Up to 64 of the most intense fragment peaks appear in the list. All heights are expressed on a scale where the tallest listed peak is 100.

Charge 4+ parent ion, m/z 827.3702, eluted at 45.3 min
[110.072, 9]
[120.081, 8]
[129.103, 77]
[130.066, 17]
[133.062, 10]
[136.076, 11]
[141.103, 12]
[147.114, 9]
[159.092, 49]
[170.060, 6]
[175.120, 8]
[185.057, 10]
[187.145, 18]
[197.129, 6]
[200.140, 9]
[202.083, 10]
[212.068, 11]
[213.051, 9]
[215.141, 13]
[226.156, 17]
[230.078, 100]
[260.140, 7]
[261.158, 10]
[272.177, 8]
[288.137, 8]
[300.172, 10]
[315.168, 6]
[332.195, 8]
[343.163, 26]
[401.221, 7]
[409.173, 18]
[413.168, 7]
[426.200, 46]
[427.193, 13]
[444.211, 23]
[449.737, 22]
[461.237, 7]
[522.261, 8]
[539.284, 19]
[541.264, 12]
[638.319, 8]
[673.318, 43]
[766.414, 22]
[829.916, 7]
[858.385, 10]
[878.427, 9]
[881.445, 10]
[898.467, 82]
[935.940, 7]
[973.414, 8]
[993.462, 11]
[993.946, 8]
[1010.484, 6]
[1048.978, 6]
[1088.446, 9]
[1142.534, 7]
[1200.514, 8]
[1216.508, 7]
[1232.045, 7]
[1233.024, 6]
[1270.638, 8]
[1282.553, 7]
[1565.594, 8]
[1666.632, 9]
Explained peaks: 230.078 (b(2)), 898.467 (y(8)), 159.092 (immonium W), 426.200 (b(4)-H2O), 673.318 (y(6)), 343.163 (b(3)), 444.211 (b(4)), 449.737 (y(8)++), 539.284 (b(5)-H2O), 187.145 (int. LT-CO), 226.156 (int. PK), 215.141 (int. LT), 541.264 (int. PDEAK), 993.462 (y(18)++), 212.068 (b(2)-H2O), 881.445 (y(8)-NH3), 133.062 (y(1)), 300.172 (int. LW), 202.083 (a(2)), 261.158 (y(2)), 213.051 (b(2)-NH3), 878.427 (y(16)++), 200.140 (int. AK), 288.137 (int. WT), 638.319 (int. PKPDEA), 332.195 (y(3)), 272.177 (int. LW-CO), 1270.638 (y(11)), 461.237 (y(4)), 401.221 (int. TLW), 413.168 (int. PDEA), 1282.553 (y(23)++), 260.140 (int. WT-CO), 935.940 (y(17)++), 1142.534 (y(10)), 315.168 (a(3)), 1048.978 (y(19)-NH3++), 197.129 (int. LT-H2O)
First choice: DNLTLWTSDM[Oxidation]QDDGADEIKEDPKPDEAKN
Certainty: 0.99
Modified residues: oxidation on M10; Precursor mass error: -0.0 ppm; Bond coverage: 15 of 28; Precursor neutral mass: 3305.452 Da; Residues whose order the peaks leave open: D1-N2, L5-W6, T7-Q11, G14-I18, E20-D21, P22-K23, P24-D25

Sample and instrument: The proteins underwent trypsin digestion. Peptide fragmentation: HCD.